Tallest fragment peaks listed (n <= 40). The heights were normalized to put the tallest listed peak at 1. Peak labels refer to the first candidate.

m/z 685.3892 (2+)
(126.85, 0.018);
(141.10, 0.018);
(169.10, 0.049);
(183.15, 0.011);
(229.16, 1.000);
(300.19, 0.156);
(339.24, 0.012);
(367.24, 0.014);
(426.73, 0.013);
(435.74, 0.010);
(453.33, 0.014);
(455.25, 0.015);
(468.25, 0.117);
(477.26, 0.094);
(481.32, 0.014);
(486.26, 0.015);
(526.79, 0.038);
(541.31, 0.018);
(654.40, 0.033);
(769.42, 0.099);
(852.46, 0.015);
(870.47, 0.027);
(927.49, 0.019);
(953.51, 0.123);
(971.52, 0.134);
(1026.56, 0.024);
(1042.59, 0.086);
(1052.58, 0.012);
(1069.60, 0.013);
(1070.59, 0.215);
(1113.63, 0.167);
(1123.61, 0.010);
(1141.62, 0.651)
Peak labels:
y2 229.16
y3 300.19
b5 541.31
b6 654.40
b7 769.42
b8 870.47
b8++ 435.74
b9 971.52
b9++ 486.26
b10 1070.59
b11 1141.62
b8-H2O 852.46
b8-H2O++ 426.73
b9-H2O 953.51
b9-H2O++ 477.26
b10-H2O 1052.58
b10-H2O++ 526.79
b11-H2O 1123.61
a10 1042.59
a11 1113.63
internal AP-CO 141.10
internal AP 169.10
Leading candidate: DGRVLLN(+0.98)TTVAPL (almost certain)
Error: +1.9 ppm; Bonds covered: 7 of 12; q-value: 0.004; Organism: Homo sapiens

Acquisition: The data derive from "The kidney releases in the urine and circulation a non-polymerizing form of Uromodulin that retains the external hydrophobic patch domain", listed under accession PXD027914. Material from Homo sapiens was analysed. Sample conditions: method: Orbitrap Fusion Lumos, chymotrypsin digest, EThcD. Proteins were subjected to digestion with chymotrypsin. Fragmentation was carried out by HCD.